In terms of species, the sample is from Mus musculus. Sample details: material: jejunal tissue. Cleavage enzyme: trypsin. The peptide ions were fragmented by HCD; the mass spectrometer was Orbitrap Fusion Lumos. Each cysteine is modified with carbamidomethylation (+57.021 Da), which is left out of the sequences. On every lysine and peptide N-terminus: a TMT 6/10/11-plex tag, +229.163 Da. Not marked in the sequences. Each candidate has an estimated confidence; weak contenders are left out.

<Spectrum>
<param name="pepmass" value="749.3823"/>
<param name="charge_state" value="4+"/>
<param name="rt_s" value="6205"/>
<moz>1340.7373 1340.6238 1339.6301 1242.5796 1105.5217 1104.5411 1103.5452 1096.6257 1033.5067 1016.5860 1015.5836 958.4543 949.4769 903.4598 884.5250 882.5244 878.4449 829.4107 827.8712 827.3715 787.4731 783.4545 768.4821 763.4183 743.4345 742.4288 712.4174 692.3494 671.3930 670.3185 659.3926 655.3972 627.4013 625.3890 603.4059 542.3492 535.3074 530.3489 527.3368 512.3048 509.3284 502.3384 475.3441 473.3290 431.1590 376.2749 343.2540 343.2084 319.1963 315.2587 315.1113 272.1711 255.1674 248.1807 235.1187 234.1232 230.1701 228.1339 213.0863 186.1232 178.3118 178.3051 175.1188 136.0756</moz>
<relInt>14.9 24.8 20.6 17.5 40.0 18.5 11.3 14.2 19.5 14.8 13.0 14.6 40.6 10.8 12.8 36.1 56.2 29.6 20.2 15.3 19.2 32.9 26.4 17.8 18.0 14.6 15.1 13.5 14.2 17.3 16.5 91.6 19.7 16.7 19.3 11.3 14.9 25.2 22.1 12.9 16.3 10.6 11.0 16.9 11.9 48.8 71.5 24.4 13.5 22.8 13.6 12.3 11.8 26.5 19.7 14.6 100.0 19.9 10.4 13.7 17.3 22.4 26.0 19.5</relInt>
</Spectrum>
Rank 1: IPSQLNVNFVGPCPHFEHYWPAR
Match confidence: 99%
Modifications: only the fixed ones; Monoisotopic mass: 2993.4962 Da; Error: +1.3 ppm; Measured neutral mass: 2993.500 Da; Order taken from the database: P2-S3, V7-V10, G11-C13, Y19-W20, P21-A22
Ions assigned:
imm. Y: 136.08
y1: 175.12
whole tag: 230.17
internal-GPC: 315.11
a1: 315.26
y3: 343.21
b1: 343.25
b3-18: 509.33
b3: 527.34
a4: 627.40
b4: 655.40
y10(2+): 670.32
y5: 692.35
b5: 768.48
y13(2+): 827.37
y13(2+) isotope: 827.87
y6: 829.41
b6: 882.52
y7: 958.45
y8: 1105.52
y9: 1242.58
y10: 1339.63
y10 isotope: 1340.62